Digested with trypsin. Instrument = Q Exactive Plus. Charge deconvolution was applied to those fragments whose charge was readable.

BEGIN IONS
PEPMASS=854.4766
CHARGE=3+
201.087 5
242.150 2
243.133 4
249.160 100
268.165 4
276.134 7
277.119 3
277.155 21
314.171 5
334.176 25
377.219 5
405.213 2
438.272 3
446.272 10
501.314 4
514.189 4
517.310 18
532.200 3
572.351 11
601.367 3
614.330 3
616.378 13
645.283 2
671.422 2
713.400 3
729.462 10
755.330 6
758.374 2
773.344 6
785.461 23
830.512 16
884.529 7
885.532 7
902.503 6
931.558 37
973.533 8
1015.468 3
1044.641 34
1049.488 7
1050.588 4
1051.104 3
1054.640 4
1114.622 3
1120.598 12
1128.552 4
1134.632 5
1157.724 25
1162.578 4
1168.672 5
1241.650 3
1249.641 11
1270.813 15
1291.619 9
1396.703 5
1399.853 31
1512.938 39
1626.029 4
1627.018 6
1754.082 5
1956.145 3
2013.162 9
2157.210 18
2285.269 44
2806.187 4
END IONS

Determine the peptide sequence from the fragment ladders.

At charge 3+, a precursor m/z of 854.4766 gives a neutral mass of 2560.408 Da.

Stepping through the y ions from the C-terminus, beginning from water plus a proton (19.018):
y ion 446.272: +427.254 = a gap that this step does not resolve
y ion 517.310: +71.038 = A
y ion 616.378: +99.068 = V
y ion 729.462: +113.084 = L/I
y ion 830.512: +101.050 = T
y ion 931.558: +101.046 = T
y ion 1044.641: +113.083 = L/I
y ion 1157.724: +113.083 = L/I
y ion 1270.813: +113.089 = L/I
y ion 1399.853: +129.040 = E
y ion 1512.938: +113.085 = L/I
y ion 1626.029: +113.091 = L/I
y ion 1754.082: +128.053 = Q
y ion 1956.145: +202.063 = a gap, perhaps A + M, or D + S
y ion 2013.162: +57.017 = G
y ion 2157.210: +144.048 = a gap, perhaps G + S
y ion 2285.269: +128.059 = a gap, perhaps Q, or A + G
From: last y ion; to: whole peptide (MH+); difference: 276.15 = a gap, perhaps L/I + Y

Take a proton (1.007) as the start and read the b series from the N-terminus:
b2 277.155: +276.148 = a gap, perhaps L/I + Y
b3 334.176: +57.021 = G
b4 405.213: +71.037 = A
b ion 1049.488: +644.275 = a gap that this step does not resolve
b ion 1162.578: +113.090 = L/I
b ion 1291.619: +129.041 = E

So far the sequence reads <gap 276.148>GA<gap 144.048>G<gap 202.063>QLLELLLTTLVA<gap 427.254>, with masses in place of the unread parts. Each L may be isoleucine.

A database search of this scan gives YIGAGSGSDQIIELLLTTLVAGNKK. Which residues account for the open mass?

276.148 Da is YI, whose residues add up to 276.147.
144.048 Da is GS, whose residues add up to 144.053.
202.063 Da is SD, whose residues add up to 202.059.
427.254 Da is GNKK, whose residues add up to 427.254.
Whole peptide: calculated 2560.411 Da, measured 2560.408.

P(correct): 0.99
Fragment assignments: 242.150 -> internal-QI | 243.133 -> internal-IE | 249.160 -> a2+ | 277.155 -> b2+ | 334.176 -> b3+ | 377.219 -> a4+ | 405.213 -> b4+ | 446.272 -> y4+ | 517.310 -> y5+ | 616.378 -> y6+ | 729.462 -> y7+ | 830.512 -> y8+ | 931.558 -> y9+ | 1044.641 -> y10+ | 1049.488 -> b11+ | 1114.622 -> y22++ | 1134.632 -> y23-NH3++ | 1157.724 -> y11+ | 1162.578 -> b12+ | 1270.813 -> y12+ | 1291.619 -> b13+ | 1399.853 -> y13+ | 1512.938 -> y14+ | 1626.029 -> y15+ | 1754.082 -> y16+ | 1956.145 -> y18+ | 2013.162 -> y19+ | 2157.210 -> y21+ | 2285.269 -> y23+